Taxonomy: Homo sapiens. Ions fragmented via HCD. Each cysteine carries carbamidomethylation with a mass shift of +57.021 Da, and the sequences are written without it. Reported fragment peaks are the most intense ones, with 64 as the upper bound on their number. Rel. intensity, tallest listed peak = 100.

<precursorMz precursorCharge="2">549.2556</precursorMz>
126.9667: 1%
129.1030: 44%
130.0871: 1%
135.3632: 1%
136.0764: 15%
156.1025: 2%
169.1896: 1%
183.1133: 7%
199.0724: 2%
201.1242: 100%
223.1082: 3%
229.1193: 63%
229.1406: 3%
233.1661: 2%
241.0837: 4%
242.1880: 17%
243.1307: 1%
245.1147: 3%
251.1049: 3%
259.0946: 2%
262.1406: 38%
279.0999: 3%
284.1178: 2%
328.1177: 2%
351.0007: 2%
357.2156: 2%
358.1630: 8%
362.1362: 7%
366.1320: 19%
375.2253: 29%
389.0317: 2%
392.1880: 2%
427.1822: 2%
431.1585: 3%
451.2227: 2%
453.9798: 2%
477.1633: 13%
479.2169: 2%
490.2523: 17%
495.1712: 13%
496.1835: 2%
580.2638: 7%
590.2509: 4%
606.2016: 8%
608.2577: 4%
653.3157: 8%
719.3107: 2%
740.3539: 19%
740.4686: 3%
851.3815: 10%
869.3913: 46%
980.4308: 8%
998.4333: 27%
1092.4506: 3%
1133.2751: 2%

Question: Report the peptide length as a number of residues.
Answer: Number of residues: 9.

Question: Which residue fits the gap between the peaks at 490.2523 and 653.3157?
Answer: The observed gap, 163.0634, agrees with the residue mass of tyrosine (Y), 163.0633.

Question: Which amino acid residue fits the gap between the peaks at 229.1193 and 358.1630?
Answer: Gap: 129.0437 | Match: glutamate (E) | Residue mass: 129.0426

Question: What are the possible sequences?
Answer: VEESYDLKD (prob. 99%)

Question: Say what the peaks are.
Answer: 136.0764: imm Y | 201.1242: a(2) | 223.1082: SY-CO internal | 229.1193: b(2) | 241.0837: EE-H2O internal | 242.1880: LK internal | 245.1147: y(2)-NH3 | 251.1049: SY internal | 259.0946: EE internal | 262.1406: y(2) | 279.0999: YD internal | 357.2156: y(3)-H2O | 358.1630: b(3) | 366.1320: SYD internal | 375.2253: y(3) | 427.1822: b(4)-H2O | 479.2169: SYDL internal | 490.2523: y(4) | 495.1712: ESYD internal | 580.2638: a(5) | 590.2509: b(5)-H2O | 608.2577: b(5) | 653.3157: y(5) | 740.3539: y(6) | 851.3815: y(7)-H2O | 869.3913: y(7) | 980.4308: y(8)-H2O | 998.4333: y(8)

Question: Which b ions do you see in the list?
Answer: b2, b3 and b5.

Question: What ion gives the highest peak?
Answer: m/z 201.1242 = a(2); the first 2 residues (VE), charge 1+, minus CO.

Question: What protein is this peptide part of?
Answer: Serpin B3 (SERPINB3, P29508), residues 289 to 297.